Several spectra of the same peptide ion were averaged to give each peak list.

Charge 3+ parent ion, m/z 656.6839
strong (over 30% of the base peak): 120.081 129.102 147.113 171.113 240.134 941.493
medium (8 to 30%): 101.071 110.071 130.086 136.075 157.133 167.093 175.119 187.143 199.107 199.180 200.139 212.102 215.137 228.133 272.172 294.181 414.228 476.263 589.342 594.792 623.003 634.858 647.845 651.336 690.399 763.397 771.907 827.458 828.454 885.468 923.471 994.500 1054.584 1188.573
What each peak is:
120.081 immonium F
129.102 y1-H2O
147.113 y1
171.113 a2
994.500 y9
294.181 y2
110.071 immonium H
130.086 y1-NH3
212.102 internal PN
199.107 b2
828.454 y14^2+
594.792 y10^2+
923.471 y8
885.468 y15^2+
200.139 internal NI-CO
763.397 y13-NH3^2+
623.003 y16^3+
771.907 y13^2+
651.336 y11^2+
1188.573 y10
228.133 internal NI
101.071 immonium Q
Leading candidate: TPNIQIIH[Carbamidomethyl]AGLEC[Carbamidomethyl]GLFK
Reliability: 0.99
Next best: none close
Mods: carbamidomethylation on H8 and carbamidomethylation on C13
Monoisotopic mass: 1967.0299 Da
Intensity explained: 62%
Backbone bonds with an ion: 10 of 16
Protein: Cytosol non-specific dipeptidase (pepD, P15288)
Protein's organism: Escherichia coli
Stretches of unproven order: Q5-I6, G10-L15

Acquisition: Biological source: Escherichia coli. Ion dissociation was performed by HCD.